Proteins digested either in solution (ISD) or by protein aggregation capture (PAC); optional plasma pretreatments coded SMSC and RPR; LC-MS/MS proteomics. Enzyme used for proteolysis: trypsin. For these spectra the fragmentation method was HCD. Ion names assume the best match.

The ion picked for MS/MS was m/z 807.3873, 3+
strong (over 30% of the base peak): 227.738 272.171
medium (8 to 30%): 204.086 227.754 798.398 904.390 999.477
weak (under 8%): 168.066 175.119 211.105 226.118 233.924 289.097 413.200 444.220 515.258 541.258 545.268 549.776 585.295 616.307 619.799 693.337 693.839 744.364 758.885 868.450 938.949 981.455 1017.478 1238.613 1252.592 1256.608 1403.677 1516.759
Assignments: 175.119 -> y1+ +R, 272.171 -> y2+ +P, 444.220 -> y4+ +GD, 545.268 -> y5+ +T, 616.307 -> y6+ +A, 744.364 -> y7+ +Q, 904.390 -> y8+ +C(+57.02), 1017.478 -> y9+ +I, 413.200 -> b4+, 541.258 -> b5+ +Q, 798.398 -> b8+ +TGV, 999.477 -> b11+ +SGG, 1256.608 -> b14+ +VAS, 1403.677 -> b15+ +F, 1516.759 -> b16+ +I, 981.455 -> b11-H2O+, 1238.613 -> b14-H2O+, 289.097 -> int. C(+57.02)Q
Top candidate: TPVDQTGVSGGVASFIC(+57.02)QATGDPR (99%)
Modifications: carbamidomethylation on C17; Theoretical neutral mass: 2419.1438 Da; Precursor error: -1.5 ppm; Matched intensity: 47%; Bond coverage: 13 of 23; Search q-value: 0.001; Neutral mass: 2419.140 Da